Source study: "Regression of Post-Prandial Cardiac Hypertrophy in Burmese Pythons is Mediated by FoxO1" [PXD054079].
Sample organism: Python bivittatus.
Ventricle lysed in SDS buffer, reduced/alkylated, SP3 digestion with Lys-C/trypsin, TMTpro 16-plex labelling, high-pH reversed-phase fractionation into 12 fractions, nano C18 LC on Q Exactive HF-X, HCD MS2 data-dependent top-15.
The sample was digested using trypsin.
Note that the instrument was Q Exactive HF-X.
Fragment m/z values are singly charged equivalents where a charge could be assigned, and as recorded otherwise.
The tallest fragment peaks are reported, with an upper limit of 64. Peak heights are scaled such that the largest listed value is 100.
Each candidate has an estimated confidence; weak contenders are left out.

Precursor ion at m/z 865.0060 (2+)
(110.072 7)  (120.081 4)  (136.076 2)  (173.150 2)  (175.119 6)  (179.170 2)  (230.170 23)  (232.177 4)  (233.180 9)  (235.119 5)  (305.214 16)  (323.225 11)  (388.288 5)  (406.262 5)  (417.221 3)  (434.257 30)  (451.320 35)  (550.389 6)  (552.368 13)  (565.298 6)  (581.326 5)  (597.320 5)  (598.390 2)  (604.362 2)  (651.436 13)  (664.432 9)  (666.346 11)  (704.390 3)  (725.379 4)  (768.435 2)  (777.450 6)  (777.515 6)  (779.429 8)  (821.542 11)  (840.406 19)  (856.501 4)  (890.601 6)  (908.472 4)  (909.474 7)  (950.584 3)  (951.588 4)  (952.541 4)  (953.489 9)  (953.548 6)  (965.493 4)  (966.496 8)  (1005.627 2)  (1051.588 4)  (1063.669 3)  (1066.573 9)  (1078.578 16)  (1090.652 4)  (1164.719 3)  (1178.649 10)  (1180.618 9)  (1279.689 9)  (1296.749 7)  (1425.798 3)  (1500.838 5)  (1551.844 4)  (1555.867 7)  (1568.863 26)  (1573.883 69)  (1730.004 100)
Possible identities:
#1 [TMTpro]-EMTIEGIVTK[TMTpro]	very high
Theoretical neutral mass: 1727.9989 Da; Precursor mass error: -0.8 ppm; Explained intensity: 28%; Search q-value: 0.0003; From protein: A-kinase anchor protein 12 isoform X1 (AKAP12, A0A9F3QTQ0); Residues whose order the peaks leave open: none
Fragment annotation:
y1 +K[TMTpro] 451.32
y2 +T 552.37
y3 +V 651.44
y5 +GI 821.54
y6 +E 950.58
y7 +I 1063.67
y8 +T 1164.72
b1 +[TMTpro]-E 434.26
b2 +M 565.30
b3 +T 666.35
b4 +I 779.43
b5 +E 908.47
b6 +G 965.49
b7 +I 1078.58
a1 406.26
precursor-NH3++ 856.50
whole tag 305.21